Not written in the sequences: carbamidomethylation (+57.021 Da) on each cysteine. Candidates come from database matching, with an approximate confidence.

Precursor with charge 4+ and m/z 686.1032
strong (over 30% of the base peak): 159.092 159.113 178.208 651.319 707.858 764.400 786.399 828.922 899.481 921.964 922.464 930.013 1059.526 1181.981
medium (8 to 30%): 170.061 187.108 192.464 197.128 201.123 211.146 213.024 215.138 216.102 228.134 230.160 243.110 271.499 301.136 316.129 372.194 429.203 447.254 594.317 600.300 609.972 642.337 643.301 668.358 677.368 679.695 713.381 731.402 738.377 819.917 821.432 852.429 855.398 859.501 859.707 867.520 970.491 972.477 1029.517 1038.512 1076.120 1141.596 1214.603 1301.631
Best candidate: SVGGKEDLIWELLNQAQEHFGKDK
Estimated probability: 0.90
Other possibilities: nothing close
Modified residues: none
Formula: C122H189N33O39
Calculated monoisotopic mass: 2740.3820 Da
Mass error: +0.6 ppm
Matched intensity: 59%
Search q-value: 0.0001
Measured neutral mass: 2740.384 Da
Stretches of unproven order: S1-V2, G3-L8, N14-Q15, A16-H19, G21-K24
Fragment annotation:
m/z 159.092: Imm-W
m/z 159.113: a2
m/z 187.108: b2
m/z 228.134: int. LN
m/z 243.110: int. NQ
m/z 316.129: int. WE
m/z 447.254: y4
m/z 594.317: y5
m/z 651.319: y11(2+)
m/z 707.858: y12(2+)
m/z 713.381: y6-H2O
m/z 764.400: y13(2+)
m/z 786.399: b8
m/z 819.917: y14-H2O(2+)
m/z 828.922: y14(2+)
m/z 852.429: y22(3+)
m/z 899.481: b9
m/z 921.964: y15(2+)
m/z 922.464: y15(2+) iso1
m/z 970.491: y8-H2O
m/z 1059.526: y9
m/z 1214.603: b11
m/z 1301.631: y11

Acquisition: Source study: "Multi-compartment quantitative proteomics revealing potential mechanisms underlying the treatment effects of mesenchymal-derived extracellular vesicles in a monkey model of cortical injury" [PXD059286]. The sample originates from Macaca mulatta. Recorded for this sample: material: depleted plasma; health: cortical injury of primary motor cortex; time: 14 days after injury (before second infusion). Protease: trypsin. The peptide ions were fragmented by HCD; the mass spectrometer was Orbitrap Fusion Lumos.